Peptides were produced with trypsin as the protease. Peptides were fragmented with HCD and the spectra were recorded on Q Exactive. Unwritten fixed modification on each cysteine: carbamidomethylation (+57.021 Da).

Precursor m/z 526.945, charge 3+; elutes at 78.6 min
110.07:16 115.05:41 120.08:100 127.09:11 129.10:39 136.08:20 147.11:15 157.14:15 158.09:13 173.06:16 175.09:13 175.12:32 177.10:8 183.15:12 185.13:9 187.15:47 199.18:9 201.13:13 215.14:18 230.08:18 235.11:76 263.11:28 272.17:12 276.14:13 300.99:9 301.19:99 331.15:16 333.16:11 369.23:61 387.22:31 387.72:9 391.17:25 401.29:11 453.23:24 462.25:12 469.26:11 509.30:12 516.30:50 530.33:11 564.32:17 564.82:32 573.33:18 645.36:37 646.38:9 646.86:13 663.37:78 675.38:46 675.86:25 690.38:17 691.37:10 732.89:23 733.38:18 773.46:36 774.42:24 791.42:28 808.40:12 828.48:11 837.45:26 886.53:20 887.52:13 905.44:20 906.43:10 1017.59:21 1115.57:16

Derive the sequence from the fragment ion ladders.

Precursor: m/z 526.945; charge: 3+; neutral mass: 1577.813 Da.

y series, C-terminal residue first, counted from water plus a proton (19.018):
y1 175.12: +156.10 = R
y3 401.29: +226.17 = a gap consistent with L/I + L/I
y4 530.33: +129.04 = E
y5 645.36: +115.03 = D
y6 773.46: +128.10 = K
y8 1017.59: +244.13 = possibly F + P, or L/I + M (order not shown)
Mass difference, last y ion to MH+: 561.23 = an open gap

Take a proton (1.007) as the start and read the b series from the N-terminus:
b 115.05: +114.04 = a gap consistent with N, or G + G
b 230.08: +115.03 = D

From b 230.08, y 1017.59 and the neutral mass: 332.16 = an open gap

Together the steps give [114.04]D[332.16][244.13]KDE[226.17]R, with each open stretch written as its mass.

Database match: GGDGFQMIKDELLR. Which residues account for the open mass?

- GG: calculated 114.043, observed 114.04
- GFQ: calculated 332.148, observed 332.16
- MI: calculated 244.125, observed 244.13
- LL: calculated 226.168, observed 226.17
Total: 1577.787 Da calculated, 1577.813 Da from the precursor.

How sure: almost certain, 99%
Assigned peaks:
175.12: y1
401.29: y3
530.33: y4
645.36: y5
773.46: y6
1017.59: y8
509.30: y8²⁺
573.33: y9²⁺
646.86: y10²⁺
675.38: y11²⁺
732.89: y12²⁺
115.05: b2
230.08: b3
158.09: y1-NH3
564.32: y9-H2O²⁺
564.82: y9-NH3²⁺
333.16: internal-GFQ
120.08: immonium F